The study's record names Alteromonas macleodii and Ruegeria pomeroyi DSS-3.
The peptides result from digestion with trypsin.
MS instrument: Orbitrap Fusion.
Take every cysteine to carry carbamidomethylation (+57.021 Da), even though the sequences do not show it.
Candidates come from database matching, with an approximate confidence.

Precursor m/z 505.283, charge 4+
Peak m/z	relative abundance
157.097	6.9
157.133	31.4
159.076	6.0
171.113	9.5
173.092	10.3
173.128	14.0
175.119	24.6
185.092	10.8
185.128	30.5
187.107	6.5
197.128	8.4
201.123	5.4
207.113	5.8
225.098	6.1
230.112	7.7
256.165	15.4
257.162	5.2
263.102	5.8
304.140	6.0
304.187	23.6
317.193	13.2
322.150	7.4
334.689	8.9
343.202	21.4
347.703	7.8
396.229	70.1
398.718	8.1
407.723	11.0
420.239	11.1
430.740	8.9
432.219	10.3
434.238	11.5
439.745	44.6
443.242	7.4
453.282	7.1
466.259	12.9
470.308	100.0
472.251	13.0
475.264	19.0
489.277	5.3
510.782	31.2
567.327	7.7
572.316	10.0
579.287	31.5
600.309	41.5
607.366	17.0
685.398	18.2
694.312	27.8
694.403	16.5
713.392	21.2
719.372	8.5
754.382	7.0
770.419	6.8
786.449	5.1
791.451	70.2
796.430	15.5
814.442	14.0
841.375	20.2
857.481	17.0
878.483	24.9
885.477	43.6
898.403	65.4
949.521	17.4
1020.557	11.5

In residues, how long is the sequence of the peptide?
19 residues in total.

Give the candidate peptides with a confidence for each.
SIRDQLTALAASPSHPVVR, 99%

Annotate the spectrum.
y4+ 470.308; y7+ 791.451; y7++ 396.229; y8++ 439.745; b8+ 885.477; b5+ 600.309; internal AL-CO 157.133; y10++ 510.782; internal AL 185.128; y8+ 878.483; y1+ 175.119; y5++ 304.187; b6+ 713.392; y9++ 475.264; a6+ 685.398; y9+ 949.521; a8+ 857.481; y5+ 607.366; y6+ 694.403; b7-H2O+ 796.430; internal ALA 256.165; a2+ 173.128; b7+ 814.442; b4+ 472.251; y9-H2O++ 466.259; y10+ 1020.557; b8-H2O++ 434.238; b7++ 407.723; internal SP 185.092; internal TA 173.092; a5+ 572.316; y8-H2O++ 430.740; internal PV 197.128; b7-H2O++ 398.718; y6++ 347.703; internal AAS 230.112; y11++ 567.327; internal PSH 322.150; b8++ 443.242; y4-NH3+ 453.282; internal SP-CO 157.097; internal SH 225.098; internal PSH-H2O 304.140; internal AS 159.076; b2+ 201.123; y2-NH3+ 257.162; a7+ 786.449
Likely interfering peptide: IGFDFDAAR/2 at m/z 506.25, with b2+ 171.113; y3+ 317.193; y4+ 432.219; y5+ 579.287; y6+ 694.312; y8+ 898.403